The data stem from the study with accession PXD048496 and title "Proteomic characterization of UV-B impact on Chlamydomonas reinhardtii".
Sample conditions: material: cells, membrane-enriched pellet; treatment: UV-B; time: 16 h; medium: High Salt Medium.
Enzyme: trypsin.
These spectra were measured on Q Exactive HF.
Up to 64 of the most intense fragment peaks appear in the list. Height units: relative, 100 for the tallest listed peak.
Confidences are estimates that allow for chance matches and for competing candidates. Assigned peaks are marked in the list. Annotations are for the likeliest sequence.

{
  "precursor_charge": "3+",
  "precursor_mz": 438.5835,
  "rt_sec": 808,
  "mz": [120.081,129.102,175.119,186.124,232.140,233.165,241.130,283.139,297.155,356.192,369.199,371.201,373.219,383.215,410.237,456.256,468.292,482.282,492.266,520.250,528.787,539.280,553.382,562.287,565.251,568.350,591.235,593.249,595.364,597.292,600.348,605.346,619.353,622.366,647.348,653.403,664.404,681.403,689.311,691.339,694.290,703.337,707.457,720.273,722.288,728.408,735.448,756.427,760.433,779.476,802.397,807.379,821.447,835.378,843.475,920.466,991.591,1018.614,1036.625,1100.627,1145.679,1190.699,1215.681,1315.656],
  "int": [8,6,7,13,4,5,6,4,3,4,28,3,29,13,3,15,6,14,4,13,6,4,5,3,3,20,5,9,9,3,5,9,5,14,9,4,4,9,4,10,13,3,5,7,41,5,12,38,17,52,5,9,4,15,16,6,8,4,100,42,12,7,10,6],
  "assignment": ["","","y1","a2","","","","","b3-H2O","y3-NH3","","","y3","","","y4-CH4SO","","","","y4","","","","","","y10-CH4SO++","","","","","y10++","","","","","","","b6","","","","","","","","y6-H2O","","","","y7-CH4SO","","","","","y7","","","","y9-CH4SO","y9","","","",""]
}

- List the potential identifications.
  NVTRPLIM[Oxidation]PTR
Reliability: 0.99
Not ruled out: none
Probable co-eluting peptide: FREC[Carbamidomethyl]ELIHGR, charge 3, m/z 439.56; its peaks: 232.140 is y2 | 369.199 is y3 | 482.282 is y4 | 593.249 is b4 | 595.364 is y5 | 722.288 is b5 | 835.378 is b6